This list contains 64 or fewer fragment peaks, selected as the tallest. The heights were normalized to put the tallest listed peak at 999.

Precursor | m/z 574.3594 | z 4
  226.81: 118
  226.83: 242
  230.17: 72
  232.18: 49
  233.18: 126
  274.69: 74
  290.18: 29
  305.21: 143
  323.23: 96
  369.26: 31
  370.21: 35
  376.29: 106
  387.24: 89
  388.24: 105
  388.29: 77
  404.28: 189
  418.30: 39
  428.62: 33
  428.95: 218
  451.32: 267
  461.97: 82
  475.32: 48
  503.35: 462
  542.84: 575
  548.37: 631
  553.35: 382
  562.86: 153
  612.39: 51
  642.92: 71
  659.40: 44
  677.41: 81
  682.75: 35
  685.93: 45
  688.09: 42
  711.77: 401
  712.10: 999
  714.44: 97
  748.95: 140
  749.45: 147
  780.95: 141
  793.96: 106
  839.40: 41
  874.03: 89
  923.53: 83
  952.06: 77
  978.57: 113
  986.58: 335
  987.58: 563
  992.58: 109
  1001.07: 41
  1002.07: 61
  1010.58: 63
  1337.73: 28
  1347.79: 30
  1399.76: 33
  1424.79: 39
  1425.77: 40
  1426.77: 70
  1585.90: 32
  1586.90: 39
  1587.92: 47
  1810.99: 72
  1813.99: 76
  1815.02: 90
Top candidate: (tmtpro)-K(tmtpro)K(tmtpro)DVFSEPK(tmtpro)
Estimated confidence: firm
Chemical formula: C81[13C]28H180N16[15N]8O27
Calculated monoisotopic mass: 2293.4152 Da
Intensity explained: 21%
Bonds covered: 6 of 8
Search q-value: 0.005
From protein: Uncharacterized protein (Bd3702, Q6MH56)
Position in protein: 45-53
Observed mass: 2293.408 Da
Residues the ladder does not order: K2-D3, F5-S6
Explained peaks:
- y2²⁺, 274.69
- intact tag, 305.21
- b1²⁺, 369.26
- b3³⁺, 428.95
- y1, 451.32
- b4³⁺, 461.97
- y2, 548.37
- b3²⁺, 642.92
- y3-H2O, 659.40
- y3, 677.41
- b7²⁺, 874.03
- y6-H2O, 992.58
- y6, 1010.58

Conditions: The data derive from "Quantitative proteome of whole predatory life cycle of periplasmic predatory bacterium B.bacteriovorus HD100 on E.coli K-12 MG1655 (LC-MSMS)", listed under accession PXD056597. Biological source: Bdellovibrio bacteriovorus HD100. Recorded for this sample: strain: HD100 and K-12 MG1655; material: cell pellet; genotype: wild type; medium: Ca/HEPES buffer. The proteins underwent trypsin digestion. The experiment used Orbitrap Fusion Lumos as its mass spectrometer.